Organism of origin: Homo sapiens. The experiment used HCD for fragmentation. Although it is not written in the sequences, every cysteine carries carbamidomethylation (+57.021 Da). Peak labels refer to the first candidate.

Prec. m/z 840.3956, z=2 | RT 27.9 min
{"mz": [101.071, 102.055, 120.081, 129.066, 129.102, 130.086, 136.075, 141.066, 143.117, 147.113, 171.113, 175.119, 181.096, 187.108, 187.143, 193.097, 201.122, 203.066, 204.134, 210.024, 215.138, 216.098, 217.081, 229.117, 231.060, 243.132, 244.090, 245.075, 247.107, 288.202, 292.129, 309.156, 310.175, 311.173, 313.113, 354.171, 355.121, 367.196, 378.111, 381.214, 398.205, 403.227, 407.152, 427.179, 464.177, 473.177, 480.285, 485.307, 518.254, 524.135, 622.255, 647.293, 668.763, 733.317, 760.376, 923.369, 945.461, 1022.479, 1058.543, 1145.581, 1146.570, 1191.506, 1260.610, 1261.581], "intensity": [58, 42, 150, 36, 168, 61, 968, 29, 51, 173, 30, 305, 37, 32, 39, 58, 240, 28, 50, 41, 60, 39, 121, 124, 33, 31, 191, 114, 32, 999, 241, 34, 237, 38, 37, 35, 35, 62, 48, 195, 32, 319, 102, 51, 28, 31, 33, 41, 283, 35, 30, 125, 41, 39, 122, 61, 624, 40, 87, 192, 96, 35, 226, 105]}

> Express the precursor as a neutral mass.
1678.777 Da, the result of (m/z minus 1.00728) times 2.

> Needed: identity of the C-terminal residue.
The residue is arginine (R).

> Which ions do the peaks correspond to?
y1: 175.119
y2: 288.202
y3: 403.227
y4: 518.254
y5: 647.293
y6: 760.376
y8: 945.461
y9: 1058.543
y10: 1145.581
y11: 1260.610
b2: 129.066
b3: 292.129
a2: 101.071
internal-IG-CO: 143.117
internal-IG: 171.113
internal-SI: 201.122
internal-DS: 203.066
internal-LE-CO: 215.138
internal-QD-CO: 216.098
internal-EN(deam)-CO: 217.081
internal-DL: 229.117
internal-N(deam)D: 231.060
internal-LE: 243.132
internal-QD: 244.090
internal-EN(deam): 245.075
internal-YQD: 407.152
internal-GYQD: 464.177
immonium E: 102.055
immonium Y: 136.075

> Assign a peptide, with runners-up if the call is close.
AGYQDSIGQLEN(deam)DLR 99%

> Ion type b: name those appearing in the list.
b2 and b3.

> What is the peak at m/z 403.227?
The peak at m/z 403.227 is assigned to y3, which represents the last 3 residues (DLR), charge 1+.

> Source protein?
Alpha-internexin (INA, Q16352), residues 352 to 366.